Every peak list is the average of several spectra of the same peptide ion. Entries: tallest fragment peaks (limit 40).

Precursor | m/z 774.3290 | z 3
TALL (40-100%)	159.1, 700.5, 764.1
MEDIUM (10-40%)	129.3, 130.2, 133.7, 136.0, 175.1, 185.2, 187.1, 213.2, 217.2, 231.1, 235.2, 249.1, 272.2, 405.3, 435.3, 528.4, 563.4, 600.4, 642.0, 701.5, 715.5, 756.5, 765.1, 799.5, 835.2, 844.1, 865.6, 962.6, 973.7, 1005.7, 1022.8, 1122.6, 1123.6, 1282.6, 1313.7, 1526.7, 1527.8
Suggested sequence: EFWTAC[+57.0215]PFC[+57.0215]C[+57.0215]YVHQYPR
Reliability: 0.99
Modified residues: carbamidomethylation on C6, carbamidomethylation on C9 and carbamidomethylation on C10 | Monoisotopic mass: 2319.9652 Da | Intensity explained: 63%
Peak identities: 159.1 W immonium | 175.1 y1 | 249.1 a2 | 272.2 y2 | 435.3 y3 | 563.4 y4 | 600.4 b9++ | 642.0 y9++ | 700.5 y5 | 701.5 y5 isotope | 715.5 y10++ | 764.1 y11++ | 799.5 y6 | 844.1 y12++ | 962.6 y7 | 1022.8 y15++ | 1122.6 y8 | 1123.6 y8 isotope | 1282.6 y9 | 1526.7 y11 | 1527.8 y11 isotope

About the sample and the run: The sample is from Zea mays. Method used for fragmentation: HCD. Fragment masses are of low resolution, good to about 0.5 m/z.